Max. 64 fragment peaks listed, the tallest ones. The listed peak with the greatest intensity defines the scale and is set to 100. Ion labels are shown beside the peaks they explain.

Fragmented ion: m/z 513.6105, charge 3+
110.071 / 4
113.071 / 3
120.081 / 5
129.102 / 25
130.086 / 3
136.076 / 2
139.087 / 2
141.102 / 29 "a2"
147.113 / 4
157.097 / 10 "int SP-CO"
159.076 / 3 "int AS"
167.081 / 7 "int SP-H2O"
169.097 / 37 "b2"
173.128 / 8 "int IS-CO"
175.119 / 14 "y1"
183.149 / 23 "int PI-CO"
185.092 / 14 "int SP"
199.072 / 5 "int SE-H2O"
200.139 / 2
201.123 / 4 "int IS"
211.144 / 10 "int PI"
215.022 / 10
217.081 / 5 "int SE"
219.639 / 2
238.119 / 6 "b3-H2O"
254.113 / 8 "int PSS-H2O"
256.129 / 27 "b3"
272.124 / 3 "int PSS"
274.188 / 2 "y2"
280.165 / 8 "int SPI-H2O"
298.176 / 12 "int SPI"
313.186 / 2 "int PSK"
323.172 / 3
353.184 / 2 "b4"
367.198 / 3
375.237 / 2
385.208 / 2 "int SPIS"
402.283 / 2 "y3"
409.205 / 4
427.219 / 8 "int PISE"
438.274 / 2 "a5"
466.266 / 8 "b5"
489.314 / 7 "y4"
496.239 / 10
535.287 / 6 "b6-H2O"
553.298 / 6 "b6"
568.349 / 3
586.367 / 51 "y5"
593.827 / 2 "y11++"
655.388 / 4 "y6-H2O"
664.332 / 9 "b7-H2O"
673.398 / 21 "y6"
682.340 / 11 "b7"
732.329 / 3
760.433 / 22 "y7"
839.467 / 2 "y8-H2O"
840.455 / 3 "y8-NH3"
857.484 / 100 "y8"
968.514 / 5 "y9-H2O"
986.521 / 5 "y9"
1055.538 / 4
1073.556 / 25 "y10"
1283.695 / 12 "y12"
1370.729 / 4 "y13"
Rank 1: PASPISEPSSPSKVR
Estimated probability: 0.99
Calculated mass: 1537.8100 Da | Mass error: -0.2 ppm | Protein match: Uncharacterized protein (LOC100827723, I1IQE0) | Position in protein: 86-100 | Order taken from the database: P1-A2

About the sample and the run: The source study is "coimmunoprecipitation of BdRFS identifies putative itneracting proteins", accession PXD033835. Sample from Brachypodium distachyon. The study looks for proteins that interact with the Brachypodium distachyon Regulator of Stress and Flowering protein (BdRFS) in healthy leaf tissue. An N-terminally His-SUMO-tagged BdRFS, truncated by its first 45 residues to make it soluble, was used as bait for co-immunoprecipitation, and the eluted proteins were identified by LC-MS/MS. Conditions of this sample: material: leaf; health: healthy; extract: co-immunoprecipitation eluate, in-gel trypsin digest. Protease for the digest: trypsin. Acquisition was done on Q Exactive HF. These are deconvoluted peaks, so an ion of higher charge, the precursor included, can appear at its 1+ m/z.